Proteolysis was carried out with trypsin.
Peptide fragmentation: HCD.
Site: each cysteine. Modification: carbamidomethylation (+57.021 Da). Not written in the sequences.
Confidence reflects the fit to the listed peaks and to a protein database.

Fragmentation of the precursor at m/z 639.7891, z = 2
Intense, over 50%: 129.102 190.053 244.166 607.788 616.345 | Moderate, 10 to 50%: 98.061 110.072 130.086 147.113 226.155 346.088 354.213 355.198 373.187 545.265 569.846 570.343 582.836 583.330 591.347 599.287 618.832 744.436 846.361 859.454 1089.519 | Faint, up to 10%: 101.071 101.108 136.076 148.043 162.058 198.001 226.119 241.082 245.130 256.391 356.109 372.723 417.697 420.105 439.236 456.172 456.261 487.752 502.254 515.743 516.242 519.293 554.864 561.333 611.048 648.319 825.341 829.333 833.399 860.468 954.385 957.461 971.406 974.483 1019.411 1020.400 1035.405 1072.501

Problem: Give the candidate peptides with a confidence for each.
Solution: (ac)-M(ox)DDDKPFQPK
Confidence in the match: 0.99

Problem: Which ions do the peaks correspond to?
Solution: y1 147.113, y2 244.166, y4 519.293, y5 616.345, y6 744.436, y6^2 372.723, y7 859.454, y8 974.483, y8^2 487.752, y9 1089.519, y9^2 545.265, b1 190.053, b3 420.105, b8 1035.405, y1-H2O 129.102, y1-NH3 130.086, y2-H2O 226.155, y3-H2O 354.213, y3-NH3 355.198, y8-NH3 957.461, y9-NH3 1072.501, b2-CH4SO 241.082, b3-CH4SO 356.109, b8-CH4SO 971.406, a1 162.058, precursor-CH4SO^2 607.788, internal QP 226.119, internal PF 245.130, internal DDD 346.088, internal PFQ 373.187, immonium Q 101.071, immonium K 101.108

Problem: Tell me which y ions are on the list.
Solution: y1, y2, y4, y5, y6, y7, y8 and y9.

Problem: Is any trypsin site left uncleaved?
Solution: Missed sites: 0.